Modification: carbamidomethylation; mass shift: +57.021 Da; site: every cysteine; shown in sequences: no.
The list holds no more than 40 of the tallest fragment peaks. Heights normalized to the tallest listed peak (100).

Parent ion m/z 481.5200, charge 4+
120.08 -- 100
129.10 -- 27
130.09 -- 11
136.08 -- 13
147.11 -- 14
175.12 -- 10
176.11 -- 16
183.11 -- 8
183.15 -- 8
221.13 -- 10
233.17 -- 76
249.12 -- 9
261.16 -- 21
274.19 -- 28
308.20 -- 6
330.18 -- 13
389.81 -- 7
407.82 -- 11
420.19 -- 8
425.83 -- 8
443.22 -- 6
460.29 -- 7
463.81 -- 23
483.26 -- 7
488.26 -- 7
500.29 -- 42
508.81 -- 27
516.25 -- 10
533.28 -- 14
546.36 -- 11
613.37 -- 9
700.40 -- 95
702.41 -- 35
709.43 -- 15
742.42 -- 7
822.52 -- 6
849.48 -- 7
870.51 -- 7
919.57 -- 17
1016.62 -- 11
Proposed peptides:
- FTGNIM[Oxidation]QVPPLYSALKK, probability 0.99
Theoretical neutral mass: 1922.0336 Da
Precursor mass error: +9.0 ppm
Cleavages seen: 9 of 16
Protein: Pseudouridylate synthase TRUB1 (TRUB1, Q8WWH5)
Species: Homo sapiens
Neutral mass: 1922.051 Da
Order not shown by the fragments: F1-T2, G3-N4, M6-V8, S13-K16
Fragment ions: 120.08 (imm F), 129.10 (y1-H2O), 130.09 (y1-NH3), 136.08 (imm Y), 147.11 (y1), 221.13 (a2), 249.12 (b2), 308.20 (internal-PPL), 420.19 (b4), 460.29 (y8²⁺), 488.26 (internal-IM[Oxidation]QV), 508.81 (y9²⁺), 516.25 (b5-NH3), 533.28 (b5), 546.36 (y5), 613.37 (y11-H2O²⁺), 709.43 (y6), 822.52 (y7), 919.57 (y8), 1016.62 (y9)

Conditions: The biological material was derived from Homo sapiens. The digesting enzyme was trypsin. Fragmentation by HCD.